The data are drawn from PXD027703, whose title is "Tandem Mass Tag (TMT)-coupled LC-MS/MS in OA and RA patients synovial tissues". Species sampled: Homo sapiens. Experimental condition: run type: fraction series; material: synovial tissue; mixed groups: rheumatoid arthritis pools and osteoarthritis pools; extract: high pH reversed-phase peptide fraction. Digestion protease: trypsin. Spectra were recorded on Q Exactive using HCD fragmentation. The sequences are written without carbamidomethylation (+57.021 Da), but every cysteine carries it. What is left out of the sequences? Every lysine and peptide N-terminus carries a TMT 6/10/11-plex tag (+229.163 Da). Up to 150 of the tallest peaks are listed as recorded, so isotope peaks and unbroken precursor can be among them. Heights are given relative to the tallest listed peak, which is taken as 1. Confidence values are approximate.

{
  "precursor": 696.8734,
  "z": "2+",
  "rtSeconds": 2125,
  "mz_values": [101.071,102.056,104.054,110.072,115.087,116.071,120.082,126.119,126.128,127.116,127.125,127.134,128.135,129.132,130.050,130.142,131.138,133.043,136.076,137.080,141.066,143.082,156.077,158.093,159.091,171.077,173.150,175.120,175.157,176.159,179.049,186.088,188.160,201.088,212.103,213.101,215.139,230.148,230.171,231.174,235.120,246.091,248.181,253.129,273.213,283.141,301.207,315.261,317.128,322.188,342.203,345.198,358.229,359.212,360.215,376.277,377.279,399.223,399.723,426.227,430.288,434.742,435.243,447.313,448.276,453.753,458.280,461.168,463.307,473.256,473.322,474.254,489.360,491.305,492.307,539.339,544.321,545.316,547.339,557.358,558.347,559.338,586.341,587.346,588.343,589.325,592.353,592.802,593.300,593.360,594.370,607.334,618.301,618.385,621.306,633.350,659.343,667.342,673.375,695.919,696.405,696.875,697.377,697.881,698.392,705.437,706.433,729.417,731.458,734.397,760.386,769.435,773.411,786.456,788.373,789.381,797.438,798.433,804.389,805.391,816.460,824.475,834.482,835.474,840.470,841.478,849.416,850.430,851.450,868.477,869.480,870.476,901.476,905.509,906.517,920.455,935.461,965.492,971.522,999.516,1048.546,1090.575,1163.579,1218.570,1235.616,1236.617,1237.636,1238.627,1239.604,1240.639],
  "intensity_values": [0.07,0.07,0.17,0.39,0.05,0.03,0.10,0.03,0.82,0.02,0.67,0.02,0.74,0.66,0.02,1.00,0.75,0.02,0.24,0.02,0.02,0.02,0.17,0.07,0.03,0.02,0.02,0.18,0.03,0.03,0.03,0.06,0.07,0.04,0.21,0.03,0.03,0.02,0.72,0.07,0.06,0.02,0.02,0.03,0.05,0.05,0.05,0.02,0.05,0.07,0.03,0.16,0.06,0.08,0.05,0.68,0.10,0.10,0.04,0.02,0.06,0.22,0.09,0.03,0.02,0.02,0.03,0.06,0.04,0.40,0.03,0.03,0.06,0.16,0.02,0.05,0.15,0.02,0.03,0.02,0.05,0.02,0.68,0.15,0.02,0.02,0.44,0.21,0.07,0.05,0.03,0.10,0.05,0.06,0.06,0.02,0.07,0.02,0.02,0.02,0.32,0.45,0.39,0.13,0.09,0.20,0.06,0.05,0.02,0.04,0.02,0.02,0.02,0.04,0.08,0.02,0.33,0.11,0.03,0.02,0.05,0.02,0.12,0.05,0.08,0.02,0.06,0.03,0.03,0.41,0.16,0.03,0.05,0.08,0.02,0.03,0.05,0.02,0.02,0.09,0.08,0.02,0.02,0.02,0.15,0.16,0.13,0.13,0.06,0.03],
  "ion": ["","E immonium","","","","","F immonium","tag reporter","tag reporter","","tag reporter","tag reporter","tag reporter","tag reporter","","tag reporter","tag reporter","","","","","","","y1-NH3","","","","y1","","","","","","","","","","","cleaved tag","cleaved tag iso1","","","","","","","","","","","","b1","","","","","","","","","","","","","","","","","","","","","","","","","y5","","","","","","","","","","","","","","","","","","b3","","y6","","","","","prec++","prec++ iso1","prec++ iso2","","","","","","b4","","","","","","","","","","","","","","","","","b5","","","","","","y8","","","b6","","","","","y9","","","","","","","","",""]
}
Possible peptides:
#1 DFELN[+0.9840]ALNAR	more likely than not
Neutral mass: 1391.732 Da